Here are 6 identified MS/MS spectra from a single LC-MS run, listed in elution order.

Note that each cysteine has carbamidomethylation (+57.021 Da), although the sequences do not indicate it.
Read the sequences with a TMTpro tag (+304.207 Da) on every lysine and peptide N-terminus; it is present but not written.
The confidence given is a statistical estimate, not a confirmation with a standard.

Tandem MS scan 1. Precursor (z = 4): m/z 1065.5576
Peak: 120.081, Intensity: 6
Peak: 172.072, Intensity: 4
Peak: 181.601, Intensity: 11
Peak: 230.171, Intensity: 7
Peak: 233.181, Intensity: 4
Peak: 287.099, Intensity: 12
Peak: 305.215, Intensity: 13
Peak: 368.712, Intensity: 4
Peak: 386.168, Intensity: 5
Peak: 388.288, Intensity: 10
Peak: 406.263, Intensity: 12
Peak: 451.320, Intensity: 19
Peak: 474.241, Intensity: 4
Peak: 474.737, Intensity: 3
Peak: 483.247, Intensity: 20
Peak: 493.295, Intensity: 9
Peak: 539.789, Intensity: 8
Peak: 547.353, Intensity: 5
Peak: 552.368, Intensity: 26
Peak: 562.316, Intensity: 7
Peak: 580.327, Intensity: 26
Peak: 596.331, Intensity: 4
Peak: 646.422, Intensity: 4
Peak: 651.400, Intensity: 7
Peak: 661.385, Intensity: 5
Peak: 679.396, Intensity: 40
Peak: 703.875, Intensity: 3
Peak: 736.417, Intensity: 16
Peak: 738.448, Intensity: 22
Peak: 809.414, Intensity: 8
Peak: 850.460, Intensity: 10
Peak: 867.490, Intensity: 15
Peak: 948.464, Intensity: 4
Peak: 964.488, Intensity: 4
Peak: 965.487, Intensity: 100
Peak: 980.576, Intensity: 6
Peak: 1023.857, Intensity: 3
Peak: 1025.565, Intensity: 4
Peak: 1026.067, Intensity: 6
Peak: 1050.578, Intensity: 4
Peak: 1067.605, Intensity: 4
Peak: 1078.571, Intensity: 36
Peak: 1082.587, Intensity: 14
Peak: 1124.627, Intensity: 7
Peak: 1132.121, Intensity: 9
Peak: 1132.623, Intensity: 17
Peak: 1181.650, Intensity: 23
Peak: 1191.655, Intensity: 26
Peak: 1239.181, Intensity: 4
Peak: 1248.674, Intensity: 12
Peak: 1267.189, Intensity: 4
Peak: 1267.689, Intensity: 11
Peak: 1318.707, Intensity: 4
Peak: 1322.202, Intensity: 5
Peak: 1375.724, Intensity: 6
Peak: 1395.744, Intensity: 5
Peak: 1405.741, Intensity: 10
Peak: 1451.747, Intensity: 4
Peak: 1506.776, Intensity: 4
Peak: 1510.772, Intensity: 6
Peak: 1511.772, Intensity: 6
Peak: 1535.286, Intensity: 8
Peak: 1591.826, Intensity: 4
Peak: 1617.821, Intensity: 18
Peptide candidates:
1. TSSVGNDILGFDSEGNVVNKPDSHGGSLEWTK, high
Monoisotopic mass: 4258.1964 Da; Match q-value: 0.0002; Protein's organism: Mus musculus; Residues the ladder does not order: S13-E14, G15-V17, P21-D22
Fragment matches:
120.081  imm. F
172.072  internal-GN
287.099  internal-GND
305.215  intact tag
386.168  internal-VGND
406.263  b1
451.320  y1
493.295  b2
547.353  internal-NK
552.368  y2
562.316  b3-H2O
580.327  b3
646.422  internal-VNK
651.400  a4
661.385  b4-H2O
679.396  b4
736.417  b5
738.448  y3
809.414  y12²⁺
850.460  b6
867.490  y4
948.464  b7-NH3
965.487  b7
980.576  y5
1025.565  y13²⁺
1026.067  y13²⁺+i
1050.578  y6-NH3
1067.605  y6
1078.571  b8
1082.587  y14²⁺
1124.627  y7
1132.121  y15²⁺
1132.623  y15²⁺+i
1181.650  y8
1191.655  b9
1248.674  b10
1267.189  y18²⁺
1318.707  y9
1395.744  b11
1405.741  y10
1510.772  b12
1511.772  b12+i
1617.821  y12

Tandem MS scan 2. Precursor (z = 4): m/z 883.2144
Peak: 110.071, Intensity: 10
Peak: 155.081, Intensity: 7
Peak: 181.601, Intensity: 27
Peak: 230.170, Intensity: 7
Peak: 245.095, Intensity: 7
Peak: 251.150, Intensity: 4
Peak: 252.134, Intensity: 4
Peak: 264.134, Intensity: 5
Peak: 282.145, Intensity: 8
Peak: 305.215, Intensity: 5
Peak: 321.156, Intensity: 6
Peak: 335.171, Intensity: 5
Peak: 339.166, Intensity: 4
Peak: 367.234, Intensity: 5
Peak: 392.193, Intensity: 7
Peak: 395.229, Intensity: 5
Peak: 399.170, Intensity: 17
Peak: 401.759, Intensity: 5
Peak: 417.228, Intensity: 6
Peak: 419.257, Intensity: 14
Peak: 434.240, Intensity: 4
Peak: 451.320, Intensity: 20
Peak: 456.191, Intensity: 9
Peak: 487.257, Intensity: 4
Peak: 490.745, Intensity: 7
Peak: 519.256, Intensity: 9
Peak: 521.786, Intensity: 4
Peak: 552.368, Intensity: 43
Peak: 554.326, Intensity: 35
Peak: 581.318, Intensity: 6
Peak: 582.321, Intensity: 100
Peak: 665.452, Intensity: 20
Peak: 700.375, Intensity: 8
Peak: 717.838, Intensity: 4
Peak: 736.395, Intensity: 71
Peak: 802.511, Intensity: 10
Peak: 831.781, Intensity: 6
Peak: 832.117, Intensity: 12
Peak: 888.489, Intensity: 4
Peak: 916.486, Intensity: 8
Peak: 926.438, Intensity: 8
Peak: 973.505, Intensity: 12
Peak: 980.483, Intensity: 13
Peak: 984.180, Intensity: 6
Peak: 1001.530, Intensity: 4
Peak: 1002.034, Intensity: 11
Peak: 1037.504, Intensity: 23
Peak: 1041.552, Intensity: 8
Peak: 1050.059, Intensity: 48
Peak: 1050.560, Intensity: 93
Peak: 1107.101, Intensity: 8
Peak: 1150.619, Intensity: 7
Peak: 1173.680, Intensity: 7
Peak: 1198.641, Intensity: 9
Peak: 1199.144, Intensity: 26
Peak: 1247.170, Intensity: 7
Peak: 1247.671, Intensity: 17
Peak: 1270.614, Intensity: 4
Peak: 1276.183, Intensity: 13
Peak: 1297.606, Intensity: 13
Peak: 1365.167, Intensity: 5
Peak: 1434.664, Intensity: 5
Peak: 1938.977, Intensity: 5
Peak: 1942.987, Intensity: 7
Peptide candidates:
1. GGYPGPM[+15.9949]GPPSIPPSFRPEDELEHLTK, high
Monoisotopic mass: 3528.8208 Da; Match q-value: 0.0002; Protein's organism: Mus musculus; Residues the ladder does not order: G1-G2, P4-G5, P6-M7, P10-I12, P14-D20, E21-E23
Fragment matches:
110.071  imm. H
155.081  internal-PG
245.095  internal-PM[+15.9949]
251.150  internal-HL
252.134  internal-PGP
264.134  internal-PPS-H2O
282.145  internal-PPS
305.215  intact tag
339.166  internal-GPPS
395.229  internal-PPSI
399.170  internal-PGPM[+15.9949]
401.759  y4²⁺
419.257  b2
451.320  y1
456.191  internal-PGPM[+15.9949]G
552.368  y2
554.326  a3
582.321  b3
665.452  y3
700.375  y15³⁺
736.395  b5
802.511  y4
831.781  y19³⁺
832.117  y19³⁺+i
916.486  b7-CH4SO
973.505  b8-CH4SO
980.483  b7
1001.530  y14²⁺
1037.504  b8
1041.552  y15-NH3²⁺
1050.059  y15²⁺
1050.560  y15²⁺+i
1173.680  y7
1198.641  y18²⁺
1247.170  y19²⁺
1247.671  y19²⁺+i

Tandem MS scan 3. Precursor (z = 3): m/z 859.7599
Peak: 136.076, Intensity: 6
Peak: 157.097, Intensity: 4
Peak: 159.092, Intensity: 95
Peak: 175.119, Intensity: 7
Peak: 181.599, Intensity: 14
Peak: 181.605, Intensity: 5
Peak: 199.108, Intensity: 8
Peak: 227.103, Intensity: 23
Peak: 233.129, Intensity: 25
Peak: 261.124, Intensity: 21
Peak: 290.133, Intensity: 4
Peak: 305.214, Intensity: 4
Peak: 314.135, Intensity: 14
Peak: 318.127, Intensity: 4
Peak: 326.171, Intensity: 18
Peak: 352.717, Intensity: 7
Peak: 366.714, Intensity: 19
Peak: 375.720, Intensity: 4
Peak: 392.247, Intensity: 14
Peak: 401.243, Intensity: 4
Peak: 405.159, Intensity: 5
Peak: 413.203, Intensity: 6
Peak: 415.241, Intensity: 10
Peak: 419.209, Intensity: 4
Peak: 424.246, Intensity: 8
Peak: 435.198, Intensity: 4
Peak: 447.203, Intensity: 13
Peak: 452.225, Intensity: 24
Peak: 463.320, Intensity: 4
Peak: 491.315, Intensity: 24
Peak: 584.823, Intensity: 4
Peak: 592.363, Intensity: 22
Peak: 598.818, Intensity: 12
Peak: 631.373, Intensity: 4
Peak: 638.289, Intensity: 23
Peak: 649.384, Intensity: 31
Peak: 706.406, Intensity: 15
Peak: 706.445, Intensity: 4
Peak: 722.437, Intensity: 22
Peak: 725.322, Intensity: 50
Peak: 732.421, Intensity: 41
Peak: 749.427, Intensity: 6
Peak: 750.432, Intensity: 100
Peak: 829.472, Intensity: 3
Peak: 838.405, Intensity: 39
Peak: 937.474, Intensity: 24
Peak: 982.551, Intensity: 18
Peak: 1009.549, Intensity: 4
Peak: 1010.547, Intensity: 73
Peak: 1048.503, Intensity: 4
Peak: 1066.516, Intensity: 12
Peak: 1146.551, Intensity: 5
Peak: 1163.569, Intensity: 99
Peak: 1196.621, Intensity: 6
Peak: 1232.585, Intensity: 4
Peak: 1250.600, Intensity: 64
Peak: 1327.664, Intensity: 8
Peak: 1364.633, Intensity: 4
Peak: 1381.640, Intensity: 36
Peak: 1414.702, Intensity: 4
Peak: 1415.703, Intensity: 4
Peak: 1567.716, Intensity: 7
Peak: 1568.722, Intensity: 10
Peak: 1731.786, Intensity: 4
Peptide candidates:
1. SVTGTPYWMSPEVISGEGYGR, high
Monoisotopic mass: 2576.2542 Da; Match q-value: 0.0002; Residues the ladder does not order: P6-Y7, G16-E17, G18-G20
Fragment matches:
136.076  imm. Y
159.092  imm. W
175.119  y1
199.108  internal-TP
227.103  internal-PE
233.129  internal-PY-CO
261.124  internal-PY
290.133  internal-WM-CO
305.214  intact tag
314.135  internal-SPE
318.127  internal-WM
326.171  internal-PEV
392.247  b1
405.159  internal-WMS
413.203  internal-SPEV
435.198  y4-NH3
447.203  internal-PYW
452.225  y4
463.320  a2
491.315  b2
592.363  b3
631.373  b4-H2O
638.289  y6
649.384  b4
722.437  a5
725.322  y7
732.421  b5-H2O
750.432  b5
829.472  b6-H2O
838.405  y8
937.474  y9
982.551  a7
1010.547  b7
1048.503  y10-H2O
1066.516  y10
1146.551  y11-NH3
1163.569  y11
1196.621  b8
1232.585  y12-H2O
1250.600  y12
1327.664  b9
1381.640  y13
1414.702  b10
1415.703  b10+i
1567.716  y14
1568.722  y14+i

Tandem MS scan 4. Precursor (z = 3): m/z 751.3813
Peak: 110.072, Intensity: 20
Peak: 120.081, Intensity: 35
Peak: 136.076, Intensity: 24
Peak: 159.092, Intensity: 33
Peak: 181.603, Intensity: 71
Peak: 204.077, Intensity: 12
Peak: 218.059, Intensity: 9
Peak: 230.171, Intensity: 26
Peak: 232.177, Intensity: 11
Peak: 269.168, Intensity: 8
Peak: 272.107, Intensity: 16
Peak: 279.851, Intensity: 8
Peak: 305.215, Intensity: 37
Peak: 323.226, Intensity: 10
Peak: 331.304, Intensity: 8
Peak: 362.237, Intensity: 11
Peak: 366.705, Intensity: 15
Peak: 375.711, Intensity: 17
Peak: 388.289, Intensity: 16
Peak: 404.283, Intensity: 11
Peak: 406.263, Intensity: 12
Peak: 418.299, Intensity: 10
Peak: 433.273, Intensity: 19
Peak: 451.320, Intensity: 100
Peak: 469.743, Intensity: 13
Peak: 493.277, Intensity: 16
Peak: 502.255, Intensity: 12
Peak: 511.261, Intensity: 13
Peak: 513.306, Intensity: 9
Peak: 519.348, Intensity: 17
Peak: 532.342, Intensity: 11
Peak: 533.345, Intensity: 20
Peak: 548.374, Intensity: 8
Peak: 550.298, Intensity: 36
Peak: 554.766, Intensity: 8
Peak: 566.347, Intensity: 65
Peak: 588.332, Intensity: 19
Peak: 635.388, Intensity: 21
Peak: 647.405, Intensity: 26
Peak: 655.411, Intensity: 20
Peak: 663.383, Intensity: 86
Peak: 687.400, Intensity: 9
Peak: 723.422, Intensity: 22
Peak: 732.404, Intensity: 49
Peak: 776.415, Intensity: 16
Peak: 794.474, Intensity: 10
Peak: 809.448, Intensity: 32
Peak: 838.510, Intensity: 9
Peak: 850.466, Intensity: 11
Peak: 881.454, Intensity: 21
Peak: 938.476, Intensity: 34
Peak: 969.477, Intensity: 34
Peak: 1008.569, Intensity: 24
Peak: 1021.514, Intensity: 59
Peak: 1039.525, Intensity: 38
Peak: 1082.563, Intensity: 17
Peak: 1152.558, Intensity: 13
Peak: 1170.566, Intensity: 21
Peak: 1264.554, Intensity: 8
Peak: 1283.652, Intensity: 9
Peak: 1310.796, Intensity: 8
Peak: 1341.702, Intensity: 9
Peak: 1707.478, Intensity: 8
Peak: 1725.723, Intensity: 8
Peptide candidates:
1. GMGLSMGTMICGWDK, high
Monoisotopic mass: 2251.1119 Da; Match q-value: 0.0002; Protein's organism: Mus musculus; Residues the ladder does not order: S5-M6, G12-W13
Fragment matches:
159.092  imm. W
218.059  internal-CG
305.215  intact tag
362.237  b1
451.320  y1
493.277  b2
550.298  b3
566.347  y2
635.388  a4
663.383  b4
732.404  b5-H2O
809.448  y4
881.454  b6
938.476  b7
969.477  y5
1021.514  b8-H2O
1039.525  b8
1082.563  y6
1152.558  b9-H2O
1170.566  b9
1283.652  b10

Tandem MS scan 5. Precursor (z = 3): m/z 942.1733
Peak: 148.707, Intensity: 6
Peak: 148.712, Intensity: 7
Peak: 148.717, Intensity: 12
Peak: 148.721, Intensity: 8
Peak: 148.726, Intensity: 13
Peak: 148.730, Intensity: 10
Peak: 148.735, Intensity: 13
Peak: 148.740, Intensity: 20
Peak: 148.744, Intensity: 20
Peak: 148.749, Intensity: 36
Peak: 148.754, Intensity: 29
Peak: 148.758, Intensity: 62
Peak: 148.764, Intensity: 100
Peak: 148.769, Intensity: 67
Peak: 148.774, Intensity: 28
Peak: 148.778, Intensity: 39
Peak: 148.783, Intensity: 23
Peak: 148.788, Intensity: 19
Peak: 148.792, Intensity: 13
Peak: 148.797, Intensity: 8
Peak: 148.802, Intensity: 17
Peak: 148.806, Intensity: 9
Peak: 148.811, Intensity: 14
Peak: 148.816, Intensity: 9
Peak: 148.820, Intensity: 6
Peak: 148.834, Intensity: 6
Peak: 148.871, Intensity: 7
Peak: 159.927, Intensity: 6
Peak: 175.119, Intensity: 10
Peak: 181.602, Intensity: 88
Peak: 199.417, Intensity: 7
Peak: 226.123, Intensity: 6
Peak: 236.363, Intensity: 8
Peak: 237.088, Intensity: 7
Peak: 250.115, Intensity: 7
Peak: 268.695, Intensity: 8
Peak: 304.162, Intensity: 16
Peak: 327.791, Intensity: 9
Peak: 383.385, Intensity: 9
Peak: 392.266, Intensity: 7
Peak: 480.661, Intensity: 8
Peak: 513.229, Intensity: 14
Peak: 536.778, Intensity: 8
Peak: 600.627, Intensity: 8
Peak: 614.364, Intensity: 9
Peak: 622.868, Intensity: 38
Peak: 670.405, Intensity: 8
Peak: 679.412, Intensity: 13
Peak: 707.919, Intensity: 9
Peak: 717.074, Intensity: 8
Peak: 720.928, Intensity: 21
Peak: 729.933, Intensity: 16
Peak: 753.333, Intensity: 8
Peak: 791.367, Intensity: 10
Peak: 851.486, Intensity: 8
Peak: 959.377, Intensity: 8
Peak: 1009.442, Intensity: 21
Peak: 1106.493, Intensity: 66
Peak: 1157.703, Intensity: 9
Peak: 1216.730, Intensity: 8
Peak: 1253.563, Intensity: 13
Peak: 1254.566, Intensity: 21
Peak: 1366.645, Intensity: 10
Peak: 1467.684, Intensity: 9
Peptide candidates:
1. GRPIISASASLTIFPSMFNPEER, fairly high
Monoisotopic mass: 2823.4914 Da; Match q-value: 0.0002; Protein's organism: Mus musculus; Residues the ladder does not order: G1-A9, S16-M17, F18-E21
Fragment matches:
175.119  y1
304.162  y2
513.229  y4-NH3
622.868  b10²⁺
670.405  b11-H2O²⁺
679.412  b11²⁺
720.928  b12-H2O²⁺
729.933  b12²⁺
791.367  y6
1009.442  y8
1106.493  y9
1157.703  b9
1253.563  y10
1366.645  y11
1467.684  y12

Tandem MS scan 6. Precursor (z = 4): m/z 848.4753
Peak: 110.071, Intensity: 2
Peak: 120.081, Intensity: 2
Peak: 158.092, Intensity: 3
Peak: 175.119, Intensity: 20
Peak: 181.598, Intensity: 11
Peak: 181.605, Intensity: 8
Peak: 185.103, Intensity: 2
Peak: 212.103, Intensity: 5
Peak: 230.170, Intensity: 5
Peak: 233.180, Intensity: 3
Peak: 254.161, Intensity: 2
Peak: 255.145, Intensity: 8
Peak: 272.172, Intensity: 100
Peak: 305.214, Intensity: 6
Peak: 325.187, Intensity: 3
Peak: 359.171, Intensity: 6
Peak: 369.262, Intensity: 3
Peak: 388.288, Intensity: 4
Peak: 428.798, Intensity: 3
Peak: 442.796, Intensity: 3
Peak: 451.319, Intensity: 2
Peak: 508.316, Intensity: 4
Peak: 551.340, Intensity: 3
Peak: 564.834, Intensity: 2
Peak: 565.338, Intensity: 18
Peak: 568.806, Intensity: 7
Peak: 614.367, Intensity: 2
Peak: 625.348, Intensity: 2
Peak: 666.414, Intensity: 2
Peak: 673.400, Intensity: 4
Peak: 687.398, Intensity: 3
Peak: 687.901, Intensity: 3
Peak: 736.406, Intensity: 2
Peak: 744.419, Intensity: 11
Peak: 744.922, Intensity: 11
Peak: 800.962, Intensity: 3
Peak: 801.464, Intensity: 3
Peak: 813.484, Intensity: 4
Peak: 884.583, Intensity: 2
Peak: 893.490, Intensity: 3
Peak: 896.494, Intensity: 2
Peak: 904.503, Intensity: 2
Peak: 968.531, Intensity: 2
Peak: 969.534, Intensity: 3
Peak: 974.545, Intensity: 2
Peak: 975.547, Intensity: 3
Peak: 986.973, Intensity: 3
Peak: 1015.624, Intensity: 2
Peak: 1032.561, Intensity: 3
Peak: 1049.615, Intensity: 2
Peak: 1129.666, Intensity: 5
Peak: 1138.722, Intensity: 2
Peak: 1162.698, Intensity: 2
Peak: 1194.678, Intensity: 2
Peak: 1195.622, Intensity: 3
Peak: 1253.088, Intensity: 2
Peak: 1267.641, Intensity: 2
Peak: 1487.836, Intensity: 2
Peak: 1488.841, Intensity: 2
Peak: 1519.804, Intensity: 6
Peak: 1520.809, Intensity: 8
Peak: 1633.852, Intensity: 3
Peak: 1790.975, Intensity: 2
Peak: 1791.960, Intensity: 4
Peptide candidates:
1. KFMNPFNLPNLYQKLENDPR, fairly high
Monoisotopic mass: 3389.8740 Da; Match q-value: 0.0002; Protein's organism: Mus musculus; Residues the ladder does not order: P5-F6, P9-D18
Fragment matches:
120.081  imm. F
158.092  y1-NH3
175.119  y1
212.103  internal-NP
254.161  y2-H2O
255.145  y2-NH3
272.172  y2
305.214  intact tag
325.187  internal-NLP
359.171  internal-NPF
369.262  b1²⁺
442.796  b2²⁺
508.316  b3²⁺
565.338  b4²⁺
687.398  b6²⁺
687.901  b6²⁺+i
744.419  b7²⁺
744.922  b7²⁺+i
800.962  b8²⁺
801.464  b8²⁺+i
884.583  b2
1015.624  b3
1129.666  b4
1487.836  b7
1488.841  b7+i
1790.975  y12

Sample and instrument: The sample material stems from Mus musculus. Recorded for this sample: multiplex: pooled TMTpro-16plex channels of mixed experimental conditions. Digestion was done with trypsin. Spectra were recorded on Orbitrap Eclipse using HCD fragmentation.